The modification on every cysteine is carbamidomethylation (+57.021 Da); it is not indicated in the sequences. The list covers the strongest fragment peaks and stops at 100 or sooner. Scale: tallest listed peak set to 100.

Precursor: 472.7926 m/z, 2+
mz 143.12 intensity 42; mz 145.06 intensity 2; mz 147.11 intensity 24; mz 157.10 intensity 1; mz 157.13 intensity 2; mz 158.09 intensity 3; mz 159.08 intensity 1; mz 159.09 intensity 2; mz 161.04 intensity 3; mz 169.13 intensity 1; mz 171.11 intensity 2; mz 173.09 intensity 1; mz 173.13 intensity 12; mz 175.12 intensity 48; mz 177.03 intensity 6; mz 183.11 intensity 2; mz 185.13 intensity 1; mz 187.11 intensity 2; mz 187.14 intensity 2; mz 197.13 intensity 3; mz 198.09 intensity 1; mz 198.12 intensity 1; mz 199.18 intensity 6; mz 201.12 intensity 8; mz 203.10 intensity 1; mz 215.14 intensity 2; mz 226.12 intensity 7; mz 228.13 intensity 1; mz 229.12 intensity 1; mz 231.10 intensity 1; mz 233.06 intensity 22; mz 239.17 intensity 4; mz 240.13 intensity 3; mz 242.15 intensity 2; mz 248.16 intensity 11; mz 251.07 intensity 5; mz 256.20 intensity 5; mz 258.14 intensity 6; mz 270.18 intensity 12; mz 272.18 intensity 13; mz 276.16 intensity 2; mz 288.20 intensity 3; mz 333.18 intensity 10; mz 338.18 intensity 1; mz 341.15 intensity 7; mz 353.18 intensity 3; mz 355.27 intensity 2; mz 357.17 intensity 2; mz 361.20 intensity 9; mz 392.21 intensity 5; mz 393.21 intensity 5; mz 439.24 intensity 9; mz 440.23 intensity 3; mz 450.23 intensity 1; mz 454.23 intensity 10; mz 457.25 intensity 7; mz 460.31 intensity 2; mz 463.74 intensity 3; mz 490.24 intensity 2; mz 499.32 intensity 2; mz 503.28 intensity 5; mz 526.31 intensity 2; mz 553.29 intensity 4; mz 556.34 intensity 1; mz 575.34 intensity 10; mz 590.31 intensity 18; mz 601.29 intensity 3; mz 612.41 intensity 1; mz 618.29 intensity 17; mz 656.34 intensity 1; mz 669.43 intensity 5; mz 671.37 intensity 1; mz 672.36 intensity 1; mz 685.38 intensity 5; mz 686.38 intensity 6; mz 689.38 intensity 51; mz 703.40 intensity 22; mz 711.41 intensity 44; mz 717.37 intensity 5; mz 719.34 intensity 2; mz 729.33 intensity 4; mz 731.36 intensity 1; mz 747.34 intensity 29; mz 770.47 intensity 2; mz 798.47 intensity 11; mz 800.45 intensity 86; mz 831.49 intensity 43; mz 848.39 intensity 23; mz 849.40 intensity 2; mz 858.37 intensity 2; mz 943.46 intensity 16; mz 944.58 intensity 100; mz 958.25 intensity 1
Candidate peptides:
* IKISNLEK: near certain
PTMs: none
Calculated monoisotopic mass: 943.5702 Da
Explained intensity: 27%
From protein: Mis18-binding protein 1 (MIS18BP1, Q6P0N0)
Observed mass: 943.571 Da
Order not shown by the fragments: none
Fragment annotation: 147.11 (y1); 276.16 (y2); 503.28 (y4); 590.31 (y5); 703.40 (y6); 831.49 (y7); 355.27 (b3); 556.34 (b5); 669.43 (b6); 798.47 (b7); 258.14 (y2-H2O); 685.38 (y6-H2O); 944.58 (precursor)

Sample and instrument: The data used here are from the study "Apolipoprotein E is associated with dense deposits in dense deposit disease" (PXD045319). Species: Homo sapiens. Experimental condition: material: laser-microdissected glomeruli (FFPE kidney biopsy); clinical group: dense deposit disease. Digestion was done with trypsin.